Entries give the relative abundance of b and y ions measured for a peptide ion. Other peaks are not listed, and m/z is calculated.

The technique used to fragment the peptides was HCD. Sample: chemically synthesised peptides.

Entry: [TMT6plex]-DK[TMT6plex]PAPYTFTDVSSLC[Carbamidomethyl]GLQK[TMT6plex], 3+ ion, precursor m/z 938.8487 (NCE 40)
345.197 | 0.47 (b1)
351.731 | 0.20 (b2++)
376.276 | 0.71 (y1)
400.258 | 0.10 (b3++)
417.739 | 0.01 (y5++)
435.776 | 0.70 (b4++)
484.302 | 0.18 (b5++)
504.334 | 0.55 (y2)
565.834 | 0.59 (b6++)
616.358 | 0.57 (b7++)
674.440 | 0.59 (y4)
689.892 | 0.18 (b8++)
702.455 | 0.32 (b2)
740.416 | 0.12 (b9++)
792.419 | 0.01 (y12++)
797.930 | 1.00 (b10++)
799.508 | 0.11 (b3)
834.471 | 0.52 (y5)
847.464 | 0.08 (b11++)
870.545 | 0.40 (b4)
890.980 | 0.03 (b12++)
947.555 | 0.19 (y6)
1034.587 | 0.20 (y7)
1121.619 | 0.27 (y8)
1130.661 | 0.12 (b6)
1220.687 | 0.09 (y9)
1231.709 | 0.08 (b7)
1335.714 | 0.05 (y10)
1378.777 | 0.03 (b8)
1436.762 | 0.05 (y11)
1479.825 | 0.01 (b9)
1594.852 | 0.05 (b10)

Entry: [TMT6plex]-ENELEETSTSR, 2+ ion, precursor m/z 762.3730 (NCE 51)
175.119 | 0.51 (y1)
262.151 | 0.14 (y2)
359.213 | 0.36 (b1)
363.199 | 0.06 (y3)
450.231 | 0.07 (y4)
473.256 | 0.41 (b2)
551.278 | 0.10 (y5)
602.298 | 1.00 (b3)
680.321 | 0.06 (y6)
715.382 | 0.29 (b4)
809.364 | 0.02 (y7)
844.425 | 0.22 (b5)
922.448 | 0.02 (y8)
973.468 | 0.04 (b6)

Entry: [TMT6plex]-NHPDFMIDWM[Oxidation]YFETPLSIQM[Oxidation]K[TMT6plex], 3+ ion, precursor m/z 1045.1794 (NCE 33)
326.189 | 0.07 (y3++)
344.213 | 0.07 (b1)
376.276 | 0.61 (y1)
420.714 | 0.14 (b5++)
481.272 | 0.48 (b2)
486.234 | 0.18 (b6++)
523.311 | 0.23 (y2)
531.315 | 0.34 (y7++)
542.776 | 0.07 (b7++)
581.839 | 0.14 (y8++)
600.289 | 0.59 (b8++)
651.370 | 0.45 (y3)
693.329 | 0.45 (b9++)
764.454 | 0.18 (y4)
766.847 | 1.00 (b10++)
840.420 | 0.16 (b5)
848.378 | 0.32 (b11++)
851.486 | 0.45 (y5)
921.913 | 0.16 (b12++)
971.461 | 0.11 (b6)
986.434 | 0.25 (b13++)
1061.623 | 0.84 (y7)
1084.545 | 0.14 (b7)
1162.670 | 0.18 (y8)
1199.572 | 0.14 (b8)
1291.713 | 0.18 (y9)
1438.781 | 0.11 (y10)

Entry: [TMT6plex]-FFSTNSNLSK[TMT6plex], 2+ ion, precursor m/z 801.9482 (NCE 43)
376.276 | 0.45 (y1)
377.239 | 1.00 (b1)
463.308 | 0.47 (y2)
524.307 | 0.45 (b2)
576.392 | 0.22 (y3)
611.339 | 0.26 (b3)
690.435 | 0.11 (y4)
712.387 | 0.12 (b4)
777.467 | 0.14 (y5)
826.430 | 0.18 (b5)
891.510 | 0.08 (y6)
913.462 | 0.09 (b6)
992.557 | 0.05 (y7)
1027.505 | 0.17 (b7)
1079.589 | 0.07 (y8)
1140.589 | 0.04 (b8)
1226.658 | 0.04 (y9)

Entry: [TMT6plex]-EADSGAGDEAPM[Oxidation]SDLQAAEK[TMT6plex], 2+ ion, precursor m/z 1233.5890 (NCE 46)
359.213 | 0.67 (b1)
376.276 | 0.50 (y1)
430.250 | 0.25 (b2)
505.318 | 0.24 (y2)
545.277 | 1.00 (b3)
576.355 | 0.24 (y3)
632.309 | 0.22 (b4)
647.393 | 0.21 (y4)
689.330 | 0.28 (b5)
760.367 | 0.15 (b6)
775.451 | 0.05 (y5)
817.389 | 0.08 (b7)
888.535 | 0.07 (y6)
932.416 | 0.56 (b8)
1003.562 | 0.04 (y7)
1061.458 | 0.18 (b9)
1132.496 | 0.07 (b10)

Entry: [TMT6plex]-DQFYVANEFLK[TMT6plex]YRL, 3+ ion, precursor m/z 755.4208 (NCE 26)
345.197 | 0.50 (b1)
451.266 | 0.21 (y3)
461.308 | 0.12 (y5++)
473.256 | 0.25 (b2)
534.842 | 1.00 (y6++)
620.324 | 0.29 (b3)
656.385 | 0.17 (y8++)
783.387 | 0.46 (b4)
882.456 | 0.25 (b5)
896.503 | 0.17 (y12++)
953.493 | 0.17 (b6)
960.533 | 0.17 (y13++)
1067.536 | 0.17 (b7)
1196.578 | 0.21 (b8)

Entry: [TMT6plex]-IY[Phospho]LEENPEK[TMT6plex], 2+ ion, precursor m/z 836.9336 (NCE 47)
343.254 | 1.00 (b1)
376.276 | 0.73 (y1)
505.318 | 0.13 (y2)
586.284 | 0.52 (b2)
602.371 | 0.56 (y3)
699.368 | 0.22 (b3)
716.414 | 0.09 (y4)
828.411 | 0.18 (b4)
845.457 | 0.03 (y5)
957.453 | 0.07 (b5)
974.499 | 0.04 (y6)
1071.496 | 0.05 (b6)

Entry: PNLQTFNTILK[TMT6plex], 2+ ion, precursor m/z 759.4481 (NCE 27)
212.103 | 0.98 (b2)
325.187 | 0.72 (b3)
376.276 | 0.84 (y1)
453.246 | 0.57 (b4)
489.360 | 1.00 (y2)
554.293 | 0.19 (b5)
597.358 | 0.02 (y8++)
602.444 | 0.48 (y3)
653.900 | 0.04 (y9++)
701.362 | 0.11 (b6)
703.492 | 0.48 (y4)
710.922 | 0.01 (y10++)
815.405 | 0.07 (b7)
817.534 | 0.65 (y5)
916.452 | 0.04 (b8)
964.603 | 0.44 (y6)
1029.536 | 0.03 (b9)
1065.651 | 0.49 (y7)
1142.620 | 0.02 (b10)
1193.709 | 0.18 (y8)
1306.793 | 0.09 (y9)

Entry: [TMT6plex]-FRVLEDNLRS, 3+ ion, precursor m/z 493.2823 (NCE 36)
106.050 | 0.04 (y1)
262.151 | 0.05 (y2)
267.173 | 0.23 (b2++)
316.708 | 0.04 (b3++)
373.250 | 0.06 (b4++)
375.235 | 0.07 (y3)
377.239 | 0.08 (b1)
437.771 | 0.14 (b5++)
489.278 | 0.50 (y4)
495.285 | 1.00 (b6++)
551.304 | 0.02 (y9++)
552.306 | 0.88 (b7++)
604.305 | 0.34 (y5)
608.848 | 0.25 (b8++)
733.348 | 0.37 (y6)
846.432 | 0.13 (y7)
945.500 | 0.07 (y8)
1103.605 | 0.03 (b7)

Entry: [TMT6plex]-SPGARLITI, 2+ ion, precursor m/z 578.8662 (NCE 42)
132.102 | 0.11 (y1)
233.150 | 0.44 (y2)
317.202 | 1.00 (b1)
349.711 | 0.91 (b5++)
406.253 | 0.20 (b6++)
462.795 | 0.21 (b7++)
471.276 | 0.43 (b3)
513.319 | 0.17 (b8++)
542.314 | 0.37 (b4)
615.419 | 0.03 (y5)
686.456 | 0.04 (y6)
743.477 | 0.08 (y7)
840.530 | 0.80 (y8)

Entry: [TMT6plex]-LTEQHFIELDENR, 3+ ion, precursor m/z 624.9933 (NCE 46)
175.119 | 0.34 (y1)
289.162 | 0.38 (y2)
343.254 | 0.43 (b1)
418.204 | 0.42 (y3)
419.735 | 0.14 (b5++)
444.302 | 0.42 (b2)
493.269 | 0.02 (b6++)
533.231 | 0.08 (y4)
573.345 | 1.00 (b3)
646.315 | 0.15 (y5)
701.403 | 0.92 (b4)
775.358 | 0.13 (y6)
838.462 | 0.04 (b5)
888.442 | 0.14 (y7)
1035.510 | 0.08 (y8)

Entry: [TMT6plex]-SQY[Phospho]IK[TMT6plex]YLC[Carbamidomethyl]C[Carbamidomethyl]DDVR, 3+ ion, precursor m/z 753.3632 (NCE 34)
175.119 | 0.11 (y1)
274.187 | 1.00 (y2)
317.202 | 0.03 (b1)
389.214 | 0.08 (y3)
445.261 | 0.02 (b2)
579.820 | 0.05 (b5++)
661.352 | 0.04 (b6++)
688.290 | 0.02 (b3)
717.894 | 0.06 (b7++)
729.358 | 0.02 (y9++)
797.909 | 0.02 (b8++)
801.375 | 0.01 (b4)
824.303 | 0.02 (y6)
935.438 | 0.05 (b10++)
937.387 | 0.01 (y7)
992.951 | 0.25 (b11++)
1042.485 | 0.03 (b12++)
1100.450 | 0.01 (y8)

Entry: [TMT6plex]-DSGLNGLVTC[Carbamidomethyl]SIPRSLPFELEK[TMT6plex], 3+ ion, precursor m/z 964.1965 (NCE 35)
345.197 | 0.62 (b1)
376.276 | 1.00 (y1)
432.229 | 0.25 (b2)
489.251 | 0.38 (b3)
505.318 | 0.25 (y2)
602.335 | 0.25 (b4)
618.402 | 0.38 (y3)
716.378 | 0.38 (b5)
722.922 | 0.25 (y10++)
747.445 | 0.12 (y4)
773.399 | 0.50 (b6)
822.980 | 0.12 (y12++)
886.483 | 0.62 (b7)
950.512 | 0.25 (b16++)
953.519 | 0.25 (y14++)
985.552 | 0.50 (b8)
991.566 | 0.75 (y6)
1003.053 | 0.12 (y15++)
1086.599 | 0.12 (b9)
1088.106 | 0.25 (y17++)
1104.650 | 0.12 (y7)
1137.094 | 0.25 (b19++)
1145.127 | 0.25 (y18++)
1191.682 | 0.12 (y8)
1258.157 | 0.25 (b21++)
1273.696 | 0.25 (y21++)
1333.662 | 0.12 (b11)
1446.746 | 0.12 (b12)

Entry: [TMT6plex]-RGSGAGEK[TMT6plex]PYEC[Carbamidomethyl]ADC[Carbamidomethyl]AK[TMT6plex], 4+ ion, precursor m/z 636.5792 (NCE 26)
304.175 | 0.14 (y3++)
361.689 | 0.07 (y4++)
376.276 | 0.29 (y1)
401.240 | 0.07 (b8+++)
447.313 | 0.36 (y2)
530.960 | 0.29 (b11+++)
584.303 | 0.29 (b12+++)
601.356 | 0.14 (b8++)
607.344 | 0.43 (y3)
607.982 | 0.50 (b13+++)
646.324 | 1.00 (b14+++)
671.802 | 0.07 (y9++)
699.668 | 0.43 (b15+++)
722.370 | 0.29 (y4)
723.347 | 0.29 (b16+++)
793.408 | 0.07 (y5)
795.936 | 0.07 (b11++)
911.470 | 0.07 (b13++)
968.983 | 0.07 (b14++)